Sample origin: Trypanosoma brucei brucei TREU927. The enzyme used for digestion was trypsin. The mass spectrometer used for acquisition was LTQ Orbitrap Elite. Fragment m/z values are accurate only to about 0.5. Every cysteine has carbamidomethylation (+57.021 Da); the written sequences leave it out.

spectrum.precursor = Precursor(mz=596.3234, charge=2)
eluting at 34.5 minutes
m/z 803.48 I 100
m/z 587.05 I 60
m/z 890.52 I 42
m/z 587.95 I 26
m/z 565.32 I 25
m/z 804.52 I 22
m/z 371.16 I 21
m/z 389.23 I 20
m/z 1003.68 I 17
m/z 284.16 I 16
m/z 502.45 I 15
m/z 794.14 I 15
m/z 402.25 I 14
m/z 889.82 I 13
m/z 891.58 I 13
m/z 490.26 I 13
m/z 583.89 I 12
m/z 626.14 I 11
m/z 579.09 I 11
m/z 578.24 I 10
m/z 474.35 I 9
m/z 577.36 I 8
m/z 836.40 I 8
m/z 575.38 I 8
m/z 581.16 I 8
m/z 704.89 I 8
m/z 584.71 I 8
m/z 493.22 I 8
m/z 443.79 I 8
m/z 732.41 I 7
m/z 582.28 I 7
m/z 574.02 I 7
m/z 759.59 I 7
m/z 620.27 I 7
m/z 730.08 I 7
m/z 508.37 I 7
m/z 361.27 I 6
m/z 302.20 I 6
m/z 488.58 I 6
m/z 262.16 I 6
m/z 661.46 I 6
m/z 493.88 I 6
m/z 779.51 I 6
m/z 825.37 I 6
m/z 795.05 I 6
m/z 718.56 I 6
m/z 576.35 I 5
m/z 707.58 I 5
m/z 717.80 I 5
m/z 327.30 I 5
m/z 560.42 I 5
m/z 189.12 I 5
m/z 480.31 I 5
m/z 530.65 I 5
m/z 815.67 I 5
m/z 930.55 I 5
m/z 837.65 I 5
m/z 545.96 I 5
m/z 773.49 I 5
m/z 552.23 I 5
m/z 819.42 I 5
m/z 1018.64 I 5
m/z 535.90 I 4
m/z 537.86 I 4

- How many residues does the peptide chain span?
  The peptide is 11 residues long.

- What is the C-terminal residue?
  R (arginine).

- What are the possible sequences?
  TSLSPTMLVSR
Match confidence: 99%
Other possibilities: -

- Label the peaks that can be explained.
  803.48 (y(7)) | 587.05 (p-H2O++) | 890.52 (y(8)) | 804.52 (y(7) 13C) | 371.16 (b(4)-H2O) | 389.23 (b(4)) | 1003.68 (y(9)) | 284.16 (b(3)-H2O) | 502.45 (y(9)++) | 402.25 (y(7)++) | 891.58 (y(8) 13C) | 474.35 (y(4)) | 302.20 (b(3)) | 262.16 (y(2)) | 189.12 (b(2)) | 930.55 (b(9)) | 545.96 (y(10)++)

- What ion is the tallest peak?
  The peak at m/z 803.48 comes from y(7), that is, the last 7 residues (PTMLVSR), charge 1+.

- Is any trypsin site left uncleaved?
  There are none.

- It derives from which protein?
  Rhodanese domain-containing protein (Tb04.5E12.1110, Q57ZZ1), residues 203 to 213.